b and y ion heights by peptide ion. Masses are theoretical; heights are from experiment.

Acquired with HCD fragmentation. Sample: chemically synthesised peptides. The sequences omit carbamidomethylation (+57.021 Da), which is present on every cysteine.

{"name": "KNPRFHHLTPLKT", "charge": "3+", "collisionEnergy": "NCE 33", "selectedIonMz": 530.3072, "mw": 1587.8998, "peak_list": [
  {"mz": 671.381, "i": 100, "label": "b11²⁺"},
  {"mz": 566.312, "i": 77, "label": "b9²⁺"},
  {"mz": 120.066, "i": 61, "label": "y1"},
  {"mz": 515.788, "i": 42, "label": "b8²⁺"},
  {"mz": 459.246, "i": 37, "label": "b7²⁺"},
  {"mz": 614.839, "i": 35, "label": "b10²⁺"},
  {"mz": 248.160, "i": 33, "label": "y2"},
  {"mz": 780.426, "i": 32, "label": "b6"},
  {"mz": 673.888, "i": 22, "label": "y11²⁺"},
  {"mz": 458.297, "i": 16, "label": "y4"},
  {"mz": 730.910, "i": 15, "label": "y12²⁺"},
  {"mz": 735.428, "i": 14, "label": "b12²⁺"},
  {"mz": 559.345, "i": 11, "label": "y5"},
  {"mz": 1030.569, "i": 9, "label": "b8"},
  {"mz": 917.485, "i": 8, "label": "b7"},
  {"mz": 243.145, "i": 7, "label": "b2"},
  {"mz": 405.248, "i": 6, "label": "y7²⁺"},
  {"mz": 1131.617, "i": 5, "label": "b9"},
  {"mz": 390.717, "i": 5, "label": "b6²⁺"},
  {"mz": 361.245, "i": 4, "label": "y3"}
]}

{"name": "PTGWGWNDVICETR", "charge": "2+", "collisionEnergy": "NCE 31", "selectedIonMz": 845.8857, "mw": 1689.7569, "peak_list": [
  {"mz": 1249.563, "i": 100, "label": "y10"},
  {"mz": 1006.462, "i": 68, "label": "y8"},
  {"mz": 777.392, "i": 43, "label": "y6"},
  {"mz": 1192.542, "i": 42, "label": "y9"},
  {"mz": 565.240, "i": 40, "label": "y4"},
  {"mz": 678.324, "i": 37, "label": "y5"},
  {"mz": 892.419, "i": 28, "label": "y7"},
  {"mz": 276.167, "i": 28, "label": "y2"},
  {"mz": 256.129, "i": 28, "label": "b3"},
  {"mz": 1492.664, "i": 27, "label": "y12"},
  {"mz": 199.108, "i": 25, "label": "b2"},
  {"mz": 175.119, "i": 15, "label": "y1"},
  {"mz": 1435.642, "i": 13, "label": "y11"},
  {"mz": 442.208, "i": 13, "label": "b4"},
  {"mz": 1593.711, "i": 12, "label": "y13"},
  {"mz": 499.230, "i": 12, "label": "b5"},
  {"mz": 405.209, "i": 10, "label": "y3"},
  {"mz": 914.379, "i": 8, "label": "b8"},
  {"mz": 685.309, "i": 4, "label": "b6"},
  {"mz": 799.352, "i": 3, "label": "b7"}
]}

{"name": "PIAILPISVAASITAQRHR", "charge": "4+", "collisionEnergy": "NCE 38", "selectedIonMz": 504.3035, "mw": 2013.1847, "peak_list": [
  {"mz": 555.810, "i": 100, "label": "y10²⁺"},
  {"mz": 648.860, "i": 88, "label": "y12²⁺"},
  {"mz": 508.349, "i": 60, "label": "b5"},
  {"mz": 395.265, "i": 59, "label": "b4"},
  {"mz": 175.119, "i": 45, "label": "y1"},
  {"mz": 520.291, "i": 44, "label": "y9²⁺"},
  {"mz": 282.181, "i": 40, "label": "b3"},
  {"mz": 211.144, "i": 24, "label": "b2"},
  {"mz": 484.773, "i": 15, "label": "y8²⁺"},
  {"mz": 312.178, "i": 11, "label": "y2"},
  {"mz": 705.402, "i": 9, "label": "y13²⁺"},
  {"mz": 441.257, "i": 7, "label": "y7²⁺"},
  {"mz": 753.929, "i": 6, "label": "y14²⁺"},
  {"mz": 667.375, "i": 6, "label": "y5"}
]}

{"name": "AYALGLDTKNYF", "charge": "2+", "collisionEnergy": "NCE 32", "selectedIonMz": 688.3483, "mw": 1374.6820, "peak_list": [
  {"mz": 235.108, "i": 100, "label": "b2"},
  {"mz": 306.145, "i": 79, "label": "b3"},
  {"mz": 957.468, "i": 19, "label": "y8"},
  {"mz": 166.086, "i": 18, "label": "y1"},
  {"mz": 672.335, "i": 15, "label": "y5"},
  {"mz": 787.362, "i": 12, "label": "y6"},
  {"mz": 1047.547, "i": 10, "label": "b10"},
  {"mz": 571.287, "i": 9, "label": "y4"},
  {"mz": 571.298, "i": 9, "label": "y10²⁺"},
  {"mz": 1070.552, "i": 8, "label": "y9"},
  {"mz": 329.150, "i": 8, "label": "y2"},
  {"mz": 900.446, "i": 6, "label": "y7"},
  {"mz": 1141.589, "i": 5, "label": "y10"},
  {"mz": 443.193, "i": 3, "label": "y3"},
  {"mz": 476.250, "i": 3, "label": "b5"},
  {"mz": 419.229, "i": 3, "label": "b4"},
  {"mz": 933.504, "i": 2, "label": "b9"}
]}

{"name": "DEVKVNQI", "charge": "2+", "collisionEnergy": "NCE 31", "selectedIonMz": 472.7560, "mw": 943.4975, "peak_list": [
  {"mz": 245.077, "i": 100, "label": "b2"},
  {"mz": 700.435, "i": 27, "label": "y6"},
  {"mz": 601.367, "i": 23, "label": "y5"},
  {"mz": 132.102, "i": 22, "label": "y1"},
  {"mz": 685.352, "i": 16, "label": "b6"},
  {"mz": 571.309, "i": 15, "label": "b5"},
  {"mz": 813.410, "i": 9, "label": "b7"},
  {"mz": 260.160, "i": 7, "label": "y2"},
  {"mz": 344.145, "i": 7, "label": "b3"},
  {"mz": 374.203, "i": 6, "label": "y3"}
]}

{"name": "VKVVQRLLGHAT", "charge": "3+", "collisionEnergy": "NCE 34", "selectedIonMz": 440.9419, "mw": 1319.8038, "peak_list": [
  {"mz": 547.327, "i": 100, "label": "y10²⁺"},
  {"mz": 228.171, "i": 63, "label": "b2"},
  {"mz": 497.793, "i": 60, "label": "y9²⁺"},
  {"mz": 120.066, "i": 57, "label": "y1"},
  {"mz": 191.103, "i": 51, "label": "y2"},
  {"mz": 611.375, "i": 43, "label": "y11²⁺"},
  {"mz": 385.183, "i": 31, "label": "y4"},
  {"mz": 327.239, "i": 28, "label": "b3"},
  {"mz": 328.162, "i": 28, "label": "y3"},
  {"mz": 994.579, "i": 24, "label": "y9"},
  {"mz": 895.511, "i": 21, "label": "y8"},
  {"mz": 565.861, "i": 19, "label": "b10²⁺"},
  {"mz": 448.259, "i": 15, "label": "y8²⁺"},
  {"mz": 710.467, "i": 13, "label": "b6"},
  {"mz": 993.657, "i": 9, "label": "b9"},
  {"mz": 384.230, "i": 8, "label": "y7²⁺"},
  {"mz": 1093.648, "i": 7, "label": "y10"},
  {"mz": 355.737, "i": 2, "label": "b6²⁺"},
  {"mz": 468.821, "i": 1, "label": "b8²⁺"},
  {"mz": 936.635, "i": 1, "label": "b8"},
  {"mz": 426.307, "i": 1, "label": "b4"},
  {"mz": 601.380, "i": 1, "label": "b11²⁺"},
  {"mz": 412.279, "i": 1, "label": "b7²⁺"}
]}

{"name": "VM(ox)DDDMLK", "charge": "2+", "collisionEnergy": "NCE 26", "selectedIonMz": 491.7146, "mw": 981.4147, "peak_list": [
  {"mz": 736.318, "i": 100, "label": "y6"},
  {"mz": 883.354, "i": 77, "label": "y7"},
  {"mz": 442.180, "i": 32, "label": "y7²⁺"},
  {"mz": 247.111, "i": 23, "label": "b2"},
  {"mz": 147.113, "i": 18, "label": "y1"},
  {"mz": 260.197, "i": 12, "label": "y2"},
  {"mz": 621.291, "i": 11, "label": "y5"},
  {"mz": 391.237, "i": 9, "label": "y3"},
  {"mz": 506.264, "i": 7, "label": "y4"},
  {"mz": 592.192, "i": 5, "label": "b5"},
  {"mz": 723.232, "i": 5, "label": "b6"},
  {"mz": 362.138, "i": 4, "label": "b3"},
  {"mz": 836.316, "i": 2, "label": "b7"}
]}

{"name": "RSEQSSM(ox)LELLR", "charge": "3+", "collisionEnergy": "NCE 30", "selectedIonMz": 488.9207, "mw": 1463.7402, "peak_list": [
  {"mz": 643.414, "i": 100, "label": "y5"},
  {"mz": 530.330, "i": 81, "label": "y4"},
  {"mz": 401.287, "i": 48, "label": "y3"},
  {"mz": 501.242, "i": 43, "label": "b4"},
  {"mz": 822.341, "i": 33, "label": "b7"},
  {"mz": 175.119, "i": 31, "label": "y1"},
  {"mz": 588.274, "i": 30, "label": "b5"},
  {"mz": 790.449, "i": 28, "label": "y6"},
  {"mz": 675.306, "i": 26, "label": "b6"},
  {"mz": 373.183, "i": 25, "label": "b3"},
  {"mz": 288.203, "i": 16, "label": "y2"},
  {"mz": 251.124, "i": 11, "label": "b4²⁺"},
  {"mz": 395.728, "i": 9, "label": "y6²⁺"},
  {"mz": 589.280, "i": 7, "label": "b10²⁺"},
  {"mz": 244.140, "i": 6, "label": "b2"},
  {"mz": 877.481, "i": 6, "label": "y7"},
  {"mz": 935.425, "i": 3, "label": "b8"},
  {"mz": 294.640, "i": 3, "label": "b5²⁺"},
  {"mz": 964.513, "i": 3, "label": "y8"},
  {"mz": 1064.468, "i": 2, "label": "b9"}
]}

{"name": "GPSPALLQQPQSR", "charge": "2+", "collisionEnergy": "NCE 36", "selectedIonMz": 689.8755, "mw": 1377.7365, "peak_list": [
  {"mz": 856.464, "i": 100, "label": "y7"},
  {"mz": 743.379, "i": 92, "label": "y6"},
  {"mz": 487.262, "i": 78, "label": "y4"},
  {"mz": 969.548, "i": 63, "label": "y8"},
  {"mz": 1137.637, "i": 57, "label": "y10"},
  {"mz": 1224.670, "i": 40, "label": "y11"},
  {"mz": 1040.585, "i": 40, "label": "y9"},
  {"mz": 615.321, "i": 39, "label": "y5"},
  {"mz": 155.081, "i": 30, "label": "b2"},
  {"mz": 569.322, "i": 20, "label": "y10²⁺"},
  {"mz": 242.114, "i": 17, "label": "b3"},
  {"mz": 175.119, "i": 12, "label": "y1"},
  {"mz": 262.151, "i": 7, "label": "y2"},
  {"mz": 410.203, "i": 6, "label": "b5"},
  {"mz": 523.287, "i": 6, "label": "b6"},
  {"mz": 390.210, "i": 5, "label": "y3"},
  {"mz": 636.372, "i": 2, "label": "b7"},
  {"mz": 339.166, "i": 1, "label": "b4"}
]}

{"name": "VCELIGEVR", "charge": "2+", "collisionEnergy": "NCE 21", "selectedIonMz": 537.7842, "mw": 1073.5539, "peak_list": [
  {"mz": 815.462, "i": 100, "label": "y7"},
  {"mz": 460.251, "i": 74, "label": "y4"},
  {"mz": 260.106, "i": 61, "label": "b2"},
  {"mz": 573.336, "i": 49, "label": "y5"},
  {"mz": 488.250, "i": 42, "label": "y8²⁺"},
  {"mz": 502.233, "i": 35, "label": "b4"},
  {"mz": 686.420, "i": 33, "label": "y6"},
  {"mz": 389.149, "i": 30, "label": "b3"},
  {"mz": 615.317, "i": 26, "label": "b5"},
  {"mz": 975.493, "i": 10, "label": "y8"},
  {"mz": 274.187, "i": 7, "label": "y2"},
  {"mz": 403.230, "i": 4, "label": "y3"},
  {"mz": 175.119, "i": 4, "label": "y1"},
  {"mz": 900.450, "i": 3, "label": "b8"},
  {"mz": 672.339, "i": 3, "label": "b6"},
  {"mz": 801.381, "i": 3, "label": "b7"}
]}